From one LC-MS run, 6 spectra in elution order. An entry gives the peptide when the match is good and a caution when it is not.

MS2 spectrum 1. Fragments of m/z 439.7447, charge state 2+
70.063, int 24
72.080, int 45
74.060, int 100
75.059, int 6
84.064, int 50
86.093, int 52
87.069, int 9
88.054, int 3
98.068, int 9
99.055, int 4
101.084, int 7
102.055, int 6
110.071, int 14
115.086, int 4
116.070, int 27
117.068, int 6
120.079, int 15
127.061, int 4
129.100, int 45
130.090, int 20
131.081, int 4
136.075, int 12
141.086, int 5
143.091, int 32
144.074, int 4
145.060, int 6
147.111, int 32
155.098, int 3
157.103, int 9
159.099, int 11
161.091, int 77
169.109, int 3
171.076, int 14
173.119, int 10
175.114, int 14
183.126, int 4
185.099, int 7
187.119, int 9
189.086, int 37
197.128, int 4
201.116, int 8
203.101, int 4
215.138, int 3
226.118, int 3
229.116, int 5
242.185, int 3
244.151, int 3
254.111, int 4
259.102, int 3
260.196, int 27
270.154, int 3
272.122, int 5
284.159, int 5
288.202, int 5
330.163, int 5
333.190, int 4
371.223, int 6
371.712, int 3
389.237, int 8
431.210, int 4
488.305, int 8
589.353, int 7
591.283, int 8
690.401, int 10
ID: no confident match
Measured neutral mass: 877.475 Da

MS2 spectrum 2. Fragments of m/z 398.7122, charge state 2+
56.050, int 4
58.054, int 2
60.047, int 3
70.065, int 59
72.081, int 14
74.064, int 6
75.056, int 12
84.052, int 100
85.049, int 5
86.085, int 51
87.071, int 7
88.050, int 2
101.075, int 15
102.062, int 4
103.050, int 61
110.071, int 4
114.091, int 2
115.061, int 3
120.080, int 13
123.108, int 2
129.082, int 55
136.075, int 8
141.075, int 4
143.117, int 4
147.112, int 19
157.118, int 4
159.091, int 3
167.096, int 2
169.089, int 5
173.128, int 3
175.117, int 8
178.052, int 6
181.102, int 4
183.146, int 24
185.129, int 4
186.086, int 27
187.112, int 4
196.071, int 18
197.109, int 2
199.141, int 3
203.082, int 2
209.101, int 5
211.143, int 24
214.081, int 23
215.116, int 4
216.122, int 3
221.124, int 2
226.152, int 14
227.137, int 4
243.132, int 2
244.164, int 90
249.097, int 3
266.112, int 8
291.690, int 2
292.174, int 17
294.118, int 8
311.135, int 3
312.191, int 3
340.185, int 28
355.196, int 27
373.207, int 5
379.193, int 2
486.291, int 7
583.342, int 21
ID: [+27.9949]-GQPLEPK, 0.85
Elemental formula: C35H57N9O12; Measured neutral mass: 795.410 Da; Order not shown by the fragments: G1-Q2
Labelled peaks:
70.065 immonium P
147.112 y1
186.086 a2
196.071 b2-H2O
214.081 b2
226.152 y2-H2O
227.137 y2-NH3
244.164 y2
292.174 y5^2
311.135 b3
340.185 internal PLE
355.196 y3-H2O
373.207 y3
486.291 y4
583.342 y5

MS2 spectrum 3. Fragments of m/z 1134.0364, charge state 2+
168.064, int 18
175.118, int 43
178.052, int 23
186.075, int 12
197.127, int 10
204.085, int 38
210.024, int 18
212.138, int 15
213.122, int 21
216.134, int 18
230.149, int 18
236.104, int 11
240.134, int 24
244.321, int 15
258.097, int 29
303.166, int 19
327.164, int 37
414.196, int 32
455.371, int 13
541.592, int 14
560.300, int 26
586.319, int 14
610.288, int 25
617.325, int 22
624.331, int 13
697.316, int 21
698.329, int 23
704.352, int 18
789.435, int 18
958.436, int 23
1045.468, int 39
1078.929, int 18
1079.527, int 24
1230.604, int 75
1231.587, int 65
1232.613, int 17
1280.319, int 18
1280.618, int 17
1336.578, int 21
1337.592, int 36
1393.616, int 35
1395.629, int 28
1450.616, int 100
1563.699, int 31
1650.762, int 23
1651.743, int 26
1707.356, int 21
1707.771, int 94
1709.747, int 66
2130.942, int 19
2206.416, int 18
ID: [+57.0215]-ISSSKGSLGGGFSSGGFSGGSFSR, 0.40
Measured neutral mass: 2266.058 Da
Labelled peaks:
175.118 y1
216.134 internal SK
230.149 a2
240.134 b2-H2O
303.166 internal SSK
327.164 b3-H2O
414.196 b4-H2O
560.300 b5
610.288 y6
617.325 b6
697.316 y7
704.352 b7
958.436 y10
1045.468 y11
1336.578 y14
1393.616 y15
1450.616 y16
1563.699 y17
1650.762 y18
1707.771 y19

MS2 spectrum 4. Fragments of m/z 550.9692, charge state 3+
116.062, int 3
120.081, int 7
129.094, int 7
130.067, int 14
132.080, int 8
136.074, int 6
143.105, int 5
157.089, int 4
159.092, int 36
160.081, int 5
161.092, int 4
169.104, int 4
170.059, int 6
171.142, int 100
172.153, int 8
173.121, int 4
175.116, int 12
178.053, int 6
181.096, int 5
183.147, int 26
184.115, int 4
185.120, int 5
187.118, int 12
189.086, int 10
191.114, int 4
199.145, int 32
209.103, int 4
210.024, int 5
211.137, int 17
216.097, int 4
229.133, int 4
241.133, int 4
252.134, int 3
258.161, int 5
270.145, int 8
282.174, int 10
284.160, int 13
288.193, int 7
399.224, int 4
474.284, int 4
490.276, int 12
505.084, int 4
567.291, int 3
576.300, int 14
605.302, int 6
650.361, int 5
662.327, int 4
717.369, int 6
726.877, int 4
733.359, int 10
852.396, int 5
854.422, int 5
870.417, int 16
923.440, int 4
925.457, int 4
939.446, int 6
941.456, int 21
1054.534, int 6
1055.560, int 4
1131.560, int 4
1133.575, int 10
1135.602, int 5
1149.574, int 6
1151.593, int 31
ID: VVSTLPISHQDWLR, 0.75
Measured neutral mass: 1649.886 Da
Labelled peaks:
159.092 immonium W
175.116 y1
199.145 b2
229.133 y3-NH3^2
399.224 internal STLP
474.284 y3
567.291 y9-H2O^2
576.300 y9^2
717.369 y5
726.877 y12^2
854.422 y6
923.440 y7-H2O
941.456 y7
1054.534 y8
1133.575 y9-H2O
1151.593 y9

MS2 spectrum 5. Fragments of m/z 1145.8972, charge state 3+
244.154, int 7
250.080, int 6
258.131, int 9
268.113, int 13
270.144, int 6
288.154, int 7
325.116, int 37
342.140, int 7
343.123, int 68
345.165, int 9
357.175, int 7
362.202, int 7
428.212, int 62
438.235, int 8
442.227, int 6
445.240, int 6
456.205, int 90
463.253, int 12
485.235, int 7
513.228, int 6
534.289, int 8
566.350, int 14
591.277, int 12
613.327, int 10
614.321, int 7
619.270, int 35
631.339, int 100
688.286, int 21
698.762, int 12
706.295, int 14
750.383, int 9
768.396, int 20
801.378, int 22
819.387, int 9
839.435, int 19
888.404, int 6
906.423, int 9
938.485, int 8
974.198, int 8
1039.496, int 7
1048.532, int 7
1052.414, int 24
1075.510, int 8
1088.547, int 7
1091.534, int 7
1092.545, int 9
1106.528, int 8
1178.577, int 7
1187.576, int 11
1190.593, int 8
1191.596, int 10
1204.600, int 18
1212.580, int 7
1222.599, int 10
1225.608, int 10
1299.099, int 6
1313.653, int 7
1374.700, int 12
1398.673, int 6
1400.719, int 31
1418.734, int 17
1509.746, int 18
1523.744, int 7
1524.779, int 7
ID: LPESENLQEFWANLIGGVDMVTDDDRRWK as its M+2 isotope, 0.50; LPESENLQEFWAN[+0.9840]LIGGVDMVTDDDRRWK as its M+1 isotope, 0.05
Measured neutral mass: 3434.670 Da (M+2 peak)
Labelled peaks (first sequence):
438.235 y6^2
938.485 y16^2
1091.534 y8
1092.545 y8 13C
1187.576 b10
1190.593 y9
1191.596 y9 13C

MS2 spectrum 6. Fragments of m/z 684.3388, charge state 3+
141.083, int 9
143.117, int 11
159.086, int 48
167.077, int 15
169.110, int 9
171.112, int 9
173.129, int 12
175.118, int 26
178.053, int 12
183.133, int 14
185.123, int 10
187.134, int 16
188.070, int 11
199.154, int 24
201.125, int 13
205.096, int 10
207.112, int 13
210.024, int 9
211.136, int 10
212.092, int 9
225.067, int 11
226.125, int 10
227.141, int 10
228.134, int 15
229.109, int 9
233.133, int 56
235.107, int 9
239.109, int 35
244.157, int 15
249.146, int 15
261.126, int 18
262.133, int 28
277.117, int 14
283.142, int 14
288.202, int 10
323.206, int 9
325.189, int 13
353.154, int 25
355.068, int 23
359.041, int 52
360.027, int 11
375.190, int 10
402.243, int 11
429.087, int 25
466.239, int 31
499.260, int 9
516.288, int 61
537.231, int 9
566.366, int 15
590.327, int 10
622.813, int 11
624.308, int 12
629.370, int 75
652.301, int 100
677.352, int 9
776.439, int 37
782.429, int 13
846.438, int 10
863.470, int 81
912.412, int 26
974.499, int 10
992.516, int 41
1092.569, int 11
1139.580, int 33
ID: THNLE[+57.0215]PYFESFINNLR, 0.75
Measured neutral mass: 2049.995 Da
Labelled peaks:
175.118 y1
207.112 internal SF-CO
228.134 internal NL
235.107 internal SF
277.117 internal FE
288.202 y2
353.154 b3
402.243 y3
466.239 b4
499.260 y4-NH3
516.288 y4
537.231 internal PYFE
624.308 a5
629.370 y5
652.301 b5
776.439 y6
846.438 y7-NH3
863.470 y7
912.412 b7
974.499 y8-H2O
992.516 y8
1139.580 y9

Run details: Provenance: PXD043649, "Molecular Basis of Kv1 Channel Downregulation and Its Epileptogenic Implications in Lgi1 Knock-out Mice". The biological material was derived from Mus musculus. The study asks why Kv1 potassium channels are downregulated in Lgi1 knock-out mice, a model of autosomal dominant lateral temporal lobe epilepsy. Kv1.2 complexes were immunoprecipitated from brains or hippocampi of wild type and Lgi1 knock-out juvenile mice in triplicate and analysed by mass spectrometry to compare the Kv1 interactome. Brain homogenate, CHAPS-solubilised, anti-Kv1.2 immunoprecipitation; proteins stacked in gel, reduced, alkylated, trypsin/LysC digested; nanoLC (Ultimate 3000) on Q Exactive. Recorded for this sample: extract: anti-Kv1.2 immunoprecipitate (CHAPS-solubilised). The sample was digested using trypsin. Measurements were performed with Q Exactive as the instrument.